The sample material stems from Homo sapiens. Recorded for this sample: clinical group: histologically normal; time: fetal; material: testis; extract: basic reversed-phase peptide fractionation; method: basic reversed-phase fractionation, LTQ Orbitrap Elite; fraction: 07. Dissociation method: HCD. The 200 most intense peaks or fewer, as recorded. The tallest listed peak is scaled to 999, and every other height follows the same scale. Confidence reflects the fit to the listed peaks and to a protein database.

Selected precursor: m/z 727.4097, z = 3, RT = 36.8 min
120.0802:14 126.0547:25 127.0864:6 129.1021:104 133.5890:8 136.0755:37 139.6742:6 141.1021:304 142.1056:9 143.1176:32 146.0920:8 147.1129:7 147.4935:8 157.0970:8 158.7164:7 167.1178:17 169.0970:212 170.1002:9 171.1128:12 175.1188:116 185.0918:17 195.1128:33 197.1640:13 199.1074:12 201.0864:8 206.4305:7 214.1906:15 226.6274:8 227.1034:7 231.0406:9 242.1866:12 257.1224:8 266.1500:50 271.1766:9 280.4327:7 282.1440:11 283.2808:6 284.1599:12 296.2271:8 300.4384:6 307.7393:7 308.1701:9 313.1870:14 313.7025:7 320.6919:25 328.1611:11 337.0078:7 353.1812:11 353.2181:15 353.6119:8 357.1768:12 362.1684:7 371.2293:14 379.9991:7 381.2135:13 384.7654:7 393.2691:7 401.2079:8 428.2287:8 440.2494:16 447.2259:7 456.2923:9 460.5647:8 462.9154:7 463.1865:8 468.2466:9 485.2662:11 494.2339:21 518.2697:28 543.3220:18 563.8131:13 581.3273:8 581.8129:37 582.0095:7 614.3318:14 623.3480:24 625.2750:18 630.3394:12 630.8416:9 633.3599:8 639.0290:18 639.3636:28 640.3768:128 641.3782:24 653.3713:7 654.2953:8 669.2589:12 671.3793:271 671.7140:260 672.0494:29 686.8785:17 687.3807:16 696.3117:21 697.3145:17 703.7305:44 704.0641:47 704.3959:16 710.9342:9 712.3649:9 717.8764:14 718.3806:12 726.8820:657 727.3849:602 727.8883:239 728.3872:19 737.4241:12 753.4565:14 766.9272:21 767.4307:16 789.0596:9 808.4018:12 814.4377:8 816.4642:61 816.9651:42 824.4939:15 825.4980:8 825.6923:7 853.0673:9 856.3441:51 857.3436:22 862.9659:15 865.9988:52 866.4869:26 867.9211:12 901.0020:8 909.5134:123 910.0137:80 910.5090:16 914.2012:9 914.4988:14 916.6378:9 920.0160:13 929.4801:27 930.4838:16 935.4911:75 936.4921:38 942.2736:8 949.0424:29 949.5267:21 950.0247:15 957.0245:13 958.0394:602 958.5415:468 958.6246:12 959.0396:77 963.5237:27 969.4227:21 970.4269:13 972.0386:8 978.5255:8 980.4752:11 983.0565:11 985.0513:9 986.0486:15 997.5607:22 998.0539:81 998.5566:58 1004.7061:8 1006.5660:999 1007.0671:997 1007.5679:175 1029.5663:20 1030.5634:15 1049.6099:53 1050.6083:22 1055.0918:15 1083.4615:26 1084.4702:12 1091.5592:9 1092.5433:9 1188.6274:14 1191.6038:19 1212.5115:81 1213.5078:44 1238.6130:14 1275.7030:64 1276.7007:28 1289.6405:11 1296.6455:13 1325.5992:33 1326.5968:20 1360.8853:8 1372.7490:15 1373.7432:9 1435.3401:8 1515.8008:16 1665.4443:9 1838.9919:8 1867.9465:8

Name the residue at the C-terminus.
It is arginine (R).

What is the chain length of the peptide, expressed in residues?
Length: 21 residues.

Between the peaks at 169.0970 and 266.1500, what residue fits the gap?
Peak-to-peak difference 97.0530; matches proline (P), residue mass 97.0528.

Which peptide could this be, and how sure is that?
APPPSVVTRPEPQALPSPAIR (near certain, 99%)

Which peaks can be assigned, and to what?
175.1188 is y1 | 456.2923 is y4 | 543.3220 is y5 | 640.3768 is y6 | 320.6919 is y6++ | 753.4565 is y7 | 824.4939 is y8 | 1049.6099 is y10 | 1275.7030 is y12 | 766.9272 is y14++ | 816.4642 is y15++ | 865.9988 is y16++ | 909.5134 is y17++ | 958.0394 is y18++ | 639.0290 is y18+++ | 1006.5660 is y19++ | 671.3793 is y19+++ | 1055.0918 is y20++ | 703.7305 is y20+++ | 169.0970 is b2 | 266.1500 is b3 | 862.9659 is b17++ | 271.1766 is y2-NH3 | 623.3480 is y6-NH3 | 901.0020 is y17-NH3++ | 949.0424 is y18-H2O++ | 949.5267 is y18-NH3++ | 997.5607 is y19-H2O++ | 998.0539 is y19-NH3++ | 141.1021 is a2 | 157.0970 is int. PS-CO | 167.1178 is int. PP-CO | 185.0918 is int. PS | 195.1128 is int. PP | 199.1074 is int. PE-CO | 227.1034 is int. PE | 282.1440 is int. PPS | 284.1599 is int. PSV | 313.1870 is int. QAL | 353.1812 is int. PSPA | 381.2135 is int. PPSV | 581.3273 is int. PPSVVT | 142.1056 is a2 iso1 | 170.1002 is b2 iso1 | 639.3636 is y18+++ iso1 | 641.3782 is y6 iso1 | 671.7140 is y19+++ iso1 | 672.0494 is y19+++ iso2 | 704.0641 is y20+++ iso1 | 704.3959 is y20+++ iso2 | 767.4307 is y14++ iso1 | 816.9651 is y15++ iso1 | 825.4980 is y8 iso1 | 910.0137 is y17++ iso1 | 910.5090 is y17++ iso2 | 950.0247 is y18-NH3++ iso1 | 958.5415 is y18++ iso1 | 959.0396 is y18++ iso2 | 998.5566 is y19-NH3++ iso1 | 1007.0671 is y19++ iso1 | 1007.5679 is y19++ iso2 | 1050.6083 is y10 iso1 | 1276.7007 is y12 iso1